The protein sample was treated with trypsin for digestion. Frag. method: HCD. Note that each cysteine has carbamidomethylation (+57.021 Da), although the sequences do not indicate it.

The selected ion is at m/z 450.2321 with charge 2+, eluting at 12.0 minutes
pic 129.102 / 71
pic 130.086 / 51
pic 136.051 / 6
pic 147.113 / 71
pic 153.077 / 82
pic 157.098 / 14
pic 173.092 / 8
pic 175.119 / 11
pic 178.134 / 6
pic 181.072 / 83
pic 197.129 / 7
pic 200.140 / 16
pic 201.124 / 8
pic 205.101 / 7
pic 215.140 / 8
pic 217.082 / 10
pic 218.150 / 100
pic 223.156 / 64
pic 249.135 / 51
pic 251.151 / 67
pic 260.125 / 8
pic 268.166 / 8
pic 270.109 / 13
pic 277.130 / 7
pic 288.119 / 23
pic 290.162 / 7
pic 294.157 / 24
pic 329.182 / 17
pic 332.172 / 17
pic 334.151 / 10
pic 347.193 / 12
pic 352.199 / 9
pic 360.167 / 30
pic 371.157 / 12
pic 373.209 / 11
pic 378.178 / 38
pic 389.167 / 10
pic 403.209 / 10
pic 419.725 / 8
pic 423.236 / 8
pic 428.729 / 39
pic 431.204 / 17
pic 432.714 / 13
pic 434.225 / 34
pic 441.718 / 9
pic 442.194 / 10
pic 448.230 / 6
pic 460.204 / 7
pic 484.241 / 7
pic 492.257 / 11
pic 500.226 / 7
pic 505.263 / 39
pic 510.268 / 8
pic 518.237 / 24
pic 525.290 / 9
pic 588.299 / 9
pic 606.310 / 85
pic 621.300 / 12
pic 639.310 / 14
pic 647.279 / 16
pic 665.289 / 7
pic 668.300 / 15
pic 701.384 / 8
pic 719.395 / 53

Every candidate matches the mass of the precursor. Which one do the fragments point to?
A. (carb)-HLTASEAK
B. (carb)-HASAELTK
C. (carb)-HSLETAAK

A
Matching the b and y ions to the spectrum gives 9 for A, 4 for B and 4 for C.

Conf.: 99%
Ions assigned:
129.102 → y_1-H2O
130.086 → y_1-NH3
147.113 → y_1
153.077 → a_1
173.092 → int TA
181.072 → b_1
197.129 → int LT-H2O
200.140 → y_2-H2O
201.124 → y_2-NH3
215.140 → int LT
217.082 → int SE
218.150 → y_2
260.125 → int TAS
270.109 → int ASE-H2O
288.119 → int ASE
294.157 → b_2
329.182 → y_3-H2O
347.193 → y_3
373.209 → int LTAS
389.167 → int TASE
434.225 → y_4
441.718 → precursor-NH3^2
448.230 → b_4-H2O
505.263 → y_5
588.299 → y_6-H2O
606.310 → y_6
701.384 → y_7-H2O
719.395 → y_7